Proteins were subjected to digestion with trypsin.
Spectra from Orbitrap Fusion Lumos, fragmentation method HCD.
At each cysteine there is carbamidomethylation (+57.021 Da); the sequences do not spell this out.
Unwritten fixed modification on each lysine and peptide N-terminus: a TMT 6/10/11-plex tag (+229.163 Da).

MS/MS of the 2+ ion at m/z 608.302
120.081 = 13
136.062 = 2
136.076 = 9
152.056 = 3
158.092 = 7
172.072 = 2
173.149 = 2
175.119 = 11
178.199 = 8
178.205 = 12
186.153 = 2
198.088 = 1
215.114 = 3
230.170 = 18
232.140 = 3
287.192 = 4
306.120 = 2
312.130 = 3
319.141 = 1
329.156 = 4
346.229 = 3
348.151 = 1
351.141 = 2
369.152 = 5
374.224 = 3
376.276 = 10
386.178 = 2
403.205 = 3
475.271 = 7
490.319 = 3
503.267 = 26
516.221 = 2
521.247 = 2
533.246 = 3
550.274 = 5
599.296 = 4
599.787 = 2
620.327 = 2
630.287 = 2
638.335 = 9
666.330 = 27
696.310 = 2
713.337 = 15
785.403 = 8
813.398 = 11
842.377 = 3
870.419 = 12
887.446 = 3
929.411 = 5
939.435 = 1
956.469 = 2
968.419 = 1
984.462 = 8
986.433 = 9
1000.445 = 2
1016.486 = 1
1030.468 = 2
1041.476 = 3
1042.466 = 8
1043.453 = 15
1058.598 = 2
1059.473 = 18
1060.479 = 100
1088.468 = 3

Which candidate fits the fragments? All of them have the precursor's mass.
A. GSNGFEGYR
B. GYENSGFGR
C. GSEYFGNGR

The answer is GSEYFGNGR, option C.

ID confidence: 99%
Ion assignments: 175.119: y1, 232.140: y2, 403.205: y4, 550.274: y5, 713.337: y6, 842.377: y7, 929.411: y8, 287.192: b1, 374.224: b2, 503.267: b3, 666.330: b4, 813.398: b5, 870.419: b6, 984.462: b7, 1041.476: b8, 158.092: y1-NH3, 215.114: y2-NH3, 329.156: y3-NH3, 386.178: y4-NH3, 533.246: y5-NH3, 696.310: y6-NH3, 346.229: a2, 475.271: a3, 638.335: a4, 785.403: a5, 956.469: a7, 599.296: parent-H2O^2, 599.787: parent-NH3^2, 172.072: GN internal, 319.141: FGN internal, 120.081: F immonium, 136.076: Y immonium, 230.170: whole tag